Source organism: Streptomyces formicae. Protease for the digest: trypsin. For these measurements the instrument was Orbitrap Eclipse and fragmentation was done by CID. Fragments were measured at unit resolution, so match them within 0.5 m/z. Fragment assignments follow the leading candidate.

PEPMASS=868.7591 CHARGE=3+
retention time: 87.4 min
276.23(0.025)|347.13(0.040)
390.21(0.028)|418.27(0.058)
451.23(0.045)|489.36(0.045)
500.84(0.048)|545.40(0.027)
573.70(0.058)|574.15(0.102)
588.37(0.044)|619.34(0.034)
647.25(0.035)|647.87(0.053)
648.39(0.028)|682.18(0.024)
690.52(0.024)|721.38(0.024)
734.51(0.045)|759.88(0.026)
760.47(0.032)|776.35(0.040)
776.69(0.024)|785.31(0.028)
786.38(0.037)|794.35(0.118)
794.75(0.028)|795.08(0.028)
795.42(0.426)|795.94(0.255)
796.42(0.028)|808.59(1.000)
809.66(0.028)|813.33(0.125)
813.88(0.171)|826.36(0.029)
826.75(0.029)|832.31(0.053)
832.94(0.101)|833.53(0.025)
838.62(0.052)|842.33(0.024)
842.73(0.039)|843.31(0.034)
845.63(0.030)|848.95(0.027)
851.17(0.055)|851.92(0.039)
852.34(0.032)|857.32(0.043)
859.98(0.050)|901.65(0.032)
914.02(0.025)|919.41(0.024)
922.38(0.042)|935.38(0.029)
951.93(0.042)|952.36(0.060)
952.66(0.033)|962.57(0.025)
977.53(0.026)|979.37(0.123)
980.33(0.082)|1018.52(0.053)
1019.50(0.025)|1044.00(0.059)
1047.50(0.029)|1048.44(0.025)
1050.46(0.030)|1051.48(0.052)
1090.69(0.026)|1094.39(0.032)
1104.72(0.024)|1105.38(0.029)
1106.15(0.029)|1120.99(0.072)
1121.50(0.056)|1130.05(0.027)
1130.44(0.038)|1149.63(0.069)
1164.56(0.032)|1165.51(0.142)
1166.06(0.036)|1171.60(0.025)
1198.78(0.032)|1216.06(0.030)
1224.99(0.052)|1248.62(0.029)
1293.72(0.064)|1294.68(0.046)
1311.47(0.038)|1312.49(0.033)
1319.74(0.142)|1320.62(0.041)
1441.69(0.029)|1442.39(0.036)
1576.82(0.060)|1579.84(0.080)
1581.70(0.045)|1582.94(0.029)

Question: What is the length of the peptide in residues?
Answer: 22 residues long.

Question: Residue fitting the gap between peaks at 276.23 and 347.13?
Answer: gap=70.90; residue=alanine (A); residue mass=71.04

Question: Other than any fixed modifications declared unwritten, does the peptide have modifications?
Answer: Yes. Present: a TMTpro tag on the N-terminus and carbamidomethylation on C17.

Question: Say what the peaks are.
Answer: {"276.23": "y2 +TR", "347.13": "y3 +A", "418.27": "y4 +A", "794.35": "y7 +DC[Carbamidomethyl]T", "922.38": "y8 +Q", "979.37": "y9 +G", "1050.46": "y10 +A", "1164.56": "y11 +N", "1018.52": "b7", "1293.72": "b10 +AGF", "813.88": "b13^2 +FNA", "1165.51": "b20^2", "776.35": "y7-H2O", "832.94": "b14-H2O^2", "980.33": "y9 M+1", "1019.50": "b7 M+1", "1294.68": "b10 M+1"}

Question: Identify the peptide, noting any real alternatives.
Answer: [TMTpro]-AVEDISVAGFFNAGQDC[Carbamidomethyl]TAATR [99%]

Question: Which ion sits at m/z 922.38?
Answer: Identity of m/z 922.38: y8 - the last 8 residues (QDCTAATR), charge 1+.